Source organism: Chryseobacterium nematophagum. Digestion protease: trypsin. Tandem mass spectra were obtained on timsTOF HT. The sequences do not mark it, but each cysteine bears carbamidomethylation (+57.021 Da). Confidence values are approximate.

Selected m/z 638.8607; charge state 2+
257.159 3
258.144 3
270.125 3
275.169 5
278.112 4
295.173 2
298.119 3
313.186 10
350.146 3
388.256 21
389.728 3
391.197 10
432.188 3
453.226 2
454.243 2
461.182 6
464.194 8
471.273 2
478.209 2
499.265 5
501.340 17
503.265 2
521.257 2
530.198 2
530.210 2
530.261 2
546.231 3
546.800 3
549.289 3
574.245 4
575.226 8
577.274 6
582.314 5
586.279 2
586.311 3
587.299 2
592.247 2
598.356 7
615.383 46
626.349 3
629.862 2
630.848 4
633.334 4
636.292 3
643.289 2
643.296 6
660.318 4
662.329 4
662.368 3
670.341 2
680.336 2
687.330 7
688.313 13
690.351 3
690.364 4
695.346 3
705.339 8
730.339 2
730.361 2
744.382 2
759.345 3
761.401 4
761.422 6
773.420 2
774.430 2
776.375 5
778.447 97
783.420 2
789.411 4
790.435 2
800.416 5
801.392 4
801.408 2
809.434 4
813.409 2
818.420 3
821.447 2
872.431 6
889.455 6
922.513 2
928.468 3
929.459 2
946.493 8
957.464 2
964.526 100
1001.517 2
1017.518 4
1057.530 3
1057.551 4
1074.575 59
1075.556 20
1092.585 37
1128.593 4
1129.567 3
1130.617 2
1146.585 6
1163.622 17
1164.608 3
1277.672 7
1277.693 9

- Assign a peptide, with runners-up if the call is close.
  LAQWYNILQK
Confidence: very strong, 99%

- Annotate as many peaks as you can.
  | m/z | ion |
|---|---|
| 257.159 | y2-H2O |
| 258.144 | y2-NH3 |
| 275.169 | y2 |
| 278.112 | internal YN |
| 295.173 | b3-H2O |
| 313.186 | b3 |
| 388.256 | y3 |
| 389.728 | y6(2+) |
| 391.197 | internal YNI |
| 464.194 | internal WYN |
| 471.273 | a4 |
| 478.209 | internal QWY |
| 499.265 | b4 |
| 501.340 | y4 |
| 546.800 | y8(2+) |
| 577.274 | internal WYNI |
| 582.314 | y9(2+) |
| 598.356 | y5-NH3 |
| 615.383 | y5 |
| 662.329 | b5 |
| 759.345 | b6-NH3 |
| 761.422 | y6-NH3 |
| 776.375 | b6 |
| 778.447 | y6 |
| 872.431 | b7-NH3 |
| 889.455 | b7 |
| 964.526 | y7 |
| 1075.556 | y8-NH3 |
| 1092.585 | y8 |
| 1146.585 | y9-NH3 |
| 1163.622 | y9 |

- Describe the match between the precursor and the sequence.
  The mass error is +7.3 ppm, as the calculated m/z is 638.8561.

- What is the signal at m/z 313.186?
  The ion observed at m/z 313.186 is b3. It represents the first 3 residues (LAQ), charge 1+.